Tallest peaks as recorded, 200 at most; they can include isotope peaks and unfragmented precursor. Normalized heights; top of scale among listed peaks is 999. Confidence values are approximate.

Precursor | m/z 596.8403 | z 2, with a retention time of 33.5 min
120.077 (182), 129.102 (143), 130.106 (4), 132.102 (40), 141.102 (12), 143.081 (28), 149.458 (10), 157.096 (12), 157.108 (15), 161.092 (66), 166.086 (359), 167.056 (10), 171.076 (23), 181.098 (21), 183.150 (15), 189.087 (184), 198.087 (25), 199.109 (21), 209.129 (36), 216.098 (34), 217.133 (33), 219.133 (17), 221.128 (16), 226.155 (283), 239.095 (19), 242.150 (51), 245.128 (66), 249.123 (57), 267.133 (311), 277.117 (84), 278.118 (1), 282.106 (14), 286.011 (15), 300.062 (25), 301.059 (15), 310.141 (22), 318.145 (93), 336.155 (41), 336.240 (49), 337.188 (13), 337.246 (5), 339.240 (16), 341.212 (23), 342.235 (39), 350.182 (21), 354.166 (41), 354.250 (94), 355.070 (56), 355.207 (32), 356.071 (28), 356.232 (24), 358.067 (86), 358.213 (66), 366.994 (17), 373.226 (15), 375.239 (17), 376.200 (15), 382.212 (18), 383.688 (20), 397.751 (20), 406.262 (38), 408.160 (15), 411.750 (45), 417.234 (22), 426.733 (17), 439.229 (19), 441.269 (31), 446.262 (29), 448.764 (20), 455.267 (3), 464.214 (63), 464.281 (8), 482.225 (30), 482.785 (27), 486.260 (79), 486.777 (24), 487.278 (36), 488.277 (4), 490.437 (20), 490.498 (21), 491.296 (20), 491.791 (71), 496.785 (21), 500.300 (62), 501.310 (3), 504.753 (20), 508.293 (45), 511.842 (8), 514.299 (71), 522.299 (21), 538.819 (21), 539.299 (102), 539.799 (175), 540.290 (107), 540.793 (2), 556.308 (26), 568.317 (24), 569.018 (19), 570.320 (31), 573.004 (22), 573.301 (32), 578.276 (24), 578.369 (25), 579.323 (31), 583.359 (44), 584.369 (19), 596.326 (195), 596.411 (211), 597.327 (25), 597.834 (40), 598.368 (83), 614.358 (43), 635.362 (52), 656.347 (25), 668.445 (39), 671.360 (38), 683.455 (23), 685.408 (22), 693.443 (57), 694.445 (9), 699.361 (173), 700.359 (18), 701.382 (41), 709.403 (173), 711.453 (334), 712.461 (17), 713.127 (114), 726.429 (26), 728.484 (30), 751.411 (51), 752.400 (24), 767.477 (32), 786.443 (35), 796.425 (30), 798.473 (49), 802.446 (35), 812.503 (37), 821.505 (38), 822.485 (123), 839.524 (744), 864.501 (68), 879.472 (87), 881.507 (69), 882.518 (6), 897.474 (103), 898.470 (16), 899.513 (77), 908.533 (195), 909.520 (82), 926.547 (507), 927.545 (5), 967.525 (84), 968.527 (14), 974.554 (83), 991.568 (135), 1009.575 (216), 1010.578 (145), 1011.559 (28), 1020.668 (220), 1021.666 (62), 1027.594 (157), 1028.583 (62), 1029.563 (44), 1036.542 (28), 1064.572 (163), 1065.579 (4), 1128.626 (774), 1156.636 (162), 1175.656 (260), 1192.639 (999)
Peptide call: KPKPFIQSTF - near certain, 99%
Modified residues: none | Formula: C58H89N13O14 | Calculated mass: 1191.6652 Da | Error: +0.7 ppm | Bonds covered: 7 of 9 | Organism: Homo sapiens | Measured neutral mass: 1191.666 Da | Residues the ladder does not order: P4-I6
Peak assignments:
166.086,y1 +F
267.133,y2 +T
354.166,y3 +S
482.225,y4 +Q
967.525,y8
1064.572,y9 +P
226.155,b2 +KP
354.250,b3 +K
711.453,b6 +PFI
356.232,b6++
926.547,b8 +QS
1027.594,b9 +T
514.299,b9++
249.123,y2-H2O
336.155,y3-H2O
464.214,y4-H2O
578.276,y5-NH3
209.129,b2-NH3
336.240,b3-H2O
693.443,b6-H2O
821.505,b7-H2O
822.485,b7-NH3
411.750,b7-NH3++
908.533,b8-H2O
909.520,b8-NH3
455.267,b8-NH3++
1009.575,b9-H2O
358.213,internal PFI
373.226,internal KPF
573.301,internal PFIQS
583.359,internal PKPFI
337.246,b3-H2O isotope
694.445,b6-H2O isotope
712.461,b6 isotope
927.545,b8 isotope
968.527,y8 isotope
1010.578,b9-H2O isotope
1065.579,y9 isotope

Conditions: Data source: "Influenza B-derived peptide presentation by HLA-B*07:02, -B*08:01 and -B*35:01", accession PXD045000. Sample origin: Homo sapiens. Recorded for this sample: strain: C1R.B*07:02; material: B-lymphoblastoid cells; genotype: transfected with HLA-B*07:02; treatment: uninfected; extract: HLA class I peptides immunopurified with W6/32 antibody; fraction: pool 8. Peptides analyzed as is, no protease digest. What were the spectra measured on? Q Exactive.